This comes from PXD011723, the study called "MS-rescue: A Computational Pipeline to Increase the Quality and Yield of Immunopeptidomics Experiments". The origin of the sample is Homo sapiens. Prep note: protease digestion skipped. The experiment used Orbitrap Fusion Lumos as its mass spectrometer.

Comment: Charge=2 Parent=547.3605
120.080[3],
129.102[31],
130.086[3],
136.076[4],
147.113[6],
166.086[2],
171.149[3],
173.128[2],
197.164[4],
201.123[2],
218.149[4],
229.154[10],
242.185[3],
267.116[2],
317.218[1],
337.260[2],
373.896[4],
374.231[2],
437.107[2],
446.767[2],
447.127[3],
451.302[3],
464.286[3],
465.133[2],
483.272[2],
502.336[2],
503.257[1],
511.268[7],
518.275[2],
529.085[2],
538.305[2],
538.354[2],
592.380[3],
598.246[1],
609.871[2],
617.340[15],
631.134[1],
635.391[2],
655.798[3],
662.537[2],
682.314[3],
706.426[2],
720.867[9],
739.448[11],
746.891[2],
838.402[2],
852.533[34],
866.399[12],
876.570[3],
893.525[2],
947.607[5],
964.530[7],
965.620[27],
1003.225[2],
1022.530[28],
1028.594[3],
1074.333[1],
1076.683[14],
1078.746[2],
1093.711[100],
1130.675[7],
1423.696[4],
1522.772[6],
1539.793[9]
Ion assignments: imm(F) (120.080); y1-H2O (129.102); y1-NH3 (130.086); y1 (147.113); y2-NH3 (201.123); y2 (218.149); b2 (242.185); y3 (317.218); b3-H2O (337.260); y4 (464.286); b4 (502.336); precursor-H2O++ (538.354); y5 (592.380); y6 (739.448); y7 (852.533); b7 (876.570); b8 (947.607); y8 (965.620); precursor (1093.711)
Sequences that fit:
  KLLFKFVAK (prob. 99%)
PTMs: none | Elemental formula: C56H92N12O10 | Theoretical neutral mass: 1092.7059 Da | Error: +0.5 ppm | Share of listed intensity explained: 55% | Bonds covered: 8 of 8 | Precursor neutral mass: 1092.706 Da | Order not shown by the fragments: none